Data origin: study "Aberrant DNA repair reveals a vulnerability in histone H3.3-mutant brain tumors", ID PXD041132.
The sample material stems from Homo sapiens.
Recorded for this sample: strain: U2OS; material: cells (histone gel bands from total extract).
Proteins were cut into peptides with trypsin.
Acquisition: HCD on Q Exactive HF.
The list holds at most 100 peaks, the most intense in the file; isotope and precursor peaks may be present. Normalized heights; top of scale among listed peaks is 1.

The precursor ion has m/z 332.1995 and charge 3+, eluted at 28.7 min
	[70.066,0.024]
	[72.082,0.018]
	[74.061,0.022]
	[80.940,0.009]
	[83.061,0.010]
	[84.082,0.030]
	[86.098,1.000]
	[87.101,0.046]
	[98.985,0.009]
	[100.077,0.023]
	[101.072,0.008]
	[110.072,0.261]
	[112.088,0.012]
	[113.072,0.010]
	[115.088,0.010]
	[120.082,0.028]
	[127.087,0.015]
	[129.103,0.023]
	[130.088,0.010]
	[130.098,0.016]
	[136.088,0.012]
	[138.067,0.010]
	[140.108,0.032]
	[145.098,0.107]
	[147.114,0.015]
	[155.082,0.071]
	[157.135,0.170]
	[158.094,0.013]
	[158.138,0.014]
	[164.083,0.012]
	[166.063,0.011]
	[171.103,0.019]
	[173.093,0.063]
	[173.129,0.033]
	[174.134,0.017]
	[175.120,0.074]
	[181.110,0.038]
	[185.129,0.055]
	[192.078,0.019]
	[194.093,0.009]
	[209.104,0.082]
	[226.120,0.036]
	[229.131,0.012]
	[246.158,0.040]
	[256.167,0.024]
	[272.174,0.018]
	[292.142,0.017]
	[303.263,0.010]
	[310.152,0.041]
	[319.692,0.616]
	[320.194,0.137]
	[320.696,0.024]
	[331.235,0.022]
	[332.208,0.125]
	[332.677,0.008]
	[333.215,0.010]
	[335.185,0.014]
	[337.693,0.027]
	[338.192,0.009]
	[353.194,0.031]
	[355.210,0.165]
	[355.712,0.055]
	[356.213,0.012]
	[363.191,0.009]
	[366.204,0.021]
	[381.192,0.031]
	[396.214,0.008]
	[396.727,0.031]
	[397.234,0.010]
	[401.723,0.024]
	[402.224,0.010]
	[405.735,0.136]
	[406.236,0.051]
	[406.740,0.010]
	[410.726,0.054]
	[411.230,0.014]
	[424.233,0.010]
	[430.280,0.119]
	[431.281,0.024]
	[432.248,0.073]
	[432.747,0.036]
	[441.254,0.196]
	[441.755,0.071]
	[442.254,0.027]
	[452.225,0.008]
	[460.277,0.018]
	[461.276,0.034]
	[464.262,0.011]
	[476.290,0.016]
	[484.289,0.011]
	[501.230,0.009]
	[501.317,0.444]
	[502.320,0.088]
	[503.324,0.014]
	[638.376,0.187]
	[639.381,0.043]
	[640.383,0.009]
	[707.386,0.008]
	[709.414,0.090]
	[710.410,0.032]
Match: LATAHAK(prop)AR, probability 0.90
Chemical formula: C43H75N15O12 | Mass error: +4.7 ppm | From protein: DNA replication licensing factor MCM3 (MCM3, P25205) | Taxon: Homo sapiens
Interpreted peaks: 175.120 (y1), 246.158 (y2), 430.280 (y3), 501.317 (y4), 638.376 (y5), 319.692 (y5 2+), 709.414 (y6), 355.210 (y6 2+), 405.735 (y7 2+), 441.254 (y8 2+), 185.129 (b2), 158.094 (y1-NH3), 229.131 (y2-NH3), 484.289 (y4-NH3), 396.727 (y7-H2O 2+), 432.248 (y8-H2O 2+), 157.135 (a2), 145.098 (int. AT-CO), 155.082 (int. AT-H2O), 173.093 (int. AT), 181.110 (int. AH-CO), 209.104 (int. AH), 256.167 (int. AK(prop)), 292.142 (int. TAH-H2O), 310.152 (int. TAH), 381.192 (int. ATAH), 464.262 (int. AHAK(prop)), 74.061 (T immonium), 86.098 (L/I immonium), 110.072 (H immonium), 112.088 (R-NH3 immonium), 87.101 (L/I immonium iso1), 158.138 (a2 iso1), 320.194 (y5 2+ iso1), 320.696 (y5 2+ iso2), 355.712 (y6 2+ iso1), 356.213 (y6 2+ iso2), 406.236 (y7 2+ iso1), 406.740 (y7 2+ iso2), 431.281 (y3 iso1), 432.747 (y8-H2O 2+ iso1), 441.755 (y8 2+ iso1), 442.254 (y8 2+ iso2), 502.320 (y4 iso1), 503.324 (y4 iso2), 639.381 (y5 iso1), 640.383 (y5 iso2)